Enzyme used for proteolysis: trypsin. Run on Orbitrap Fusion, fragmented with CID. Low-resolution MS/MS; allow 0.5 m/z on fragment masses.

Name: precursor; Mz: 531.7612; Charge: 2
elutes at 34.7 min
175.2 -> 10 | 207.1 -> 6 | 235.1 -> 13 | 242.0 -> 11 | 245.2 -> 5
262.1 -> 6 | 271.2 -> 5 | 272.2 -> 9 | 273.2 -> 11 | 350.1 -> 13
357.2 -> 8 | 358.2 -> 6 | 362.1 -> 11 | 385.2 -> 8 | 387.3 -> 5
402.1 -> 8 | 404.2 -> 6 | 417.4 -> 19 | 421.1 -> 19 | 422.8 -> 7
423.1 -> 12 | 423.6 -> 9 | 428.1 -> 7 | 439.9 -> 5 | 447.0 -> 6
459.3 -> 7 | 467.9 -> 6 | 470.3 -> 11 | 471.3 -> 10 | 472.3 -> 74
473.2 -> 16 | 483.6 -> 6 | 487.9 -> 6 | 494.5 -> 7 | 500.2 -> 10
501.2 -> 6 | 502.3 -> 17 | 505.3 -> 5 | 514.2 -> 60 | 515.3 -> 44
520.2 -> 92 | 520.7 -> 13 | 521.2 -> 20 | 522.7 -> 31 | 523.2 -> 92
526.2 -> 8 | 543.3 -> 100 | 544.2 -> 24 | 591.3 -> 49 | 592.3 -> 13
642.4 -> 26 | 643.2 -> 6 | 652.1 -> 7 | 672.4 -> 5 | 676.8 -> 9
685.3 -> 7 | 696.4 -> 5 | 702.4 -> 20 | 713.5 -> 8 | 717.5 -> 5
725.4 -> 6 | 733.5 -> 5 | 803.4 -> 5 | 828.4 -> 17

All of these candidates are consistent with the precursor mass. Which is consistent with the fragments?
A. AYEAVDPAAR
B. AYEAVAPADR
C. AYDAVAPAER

Answer C: AYDAVAPAER. Matched b and y ion counts: 4 for A, 5 for B and 13 for C.

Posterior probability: 0.99
Annotated peaks:
mz,ion
175.2,y1
207.1,a2
235.1,b2
272.2,y5²⁺
350.1,b3
421.1,b4
472.3,y4
473.2,y4 13C
502.3,b5-H2O
520.2,b5
523.2,precursor-H2O²⁺
526.2,y5-NH3
543.3,y5
544.2,y5 13C
591.3,b6
592.3,b6 13C
642.4,y6
696.4,y7-NH3
713.5,y7
828.4,y8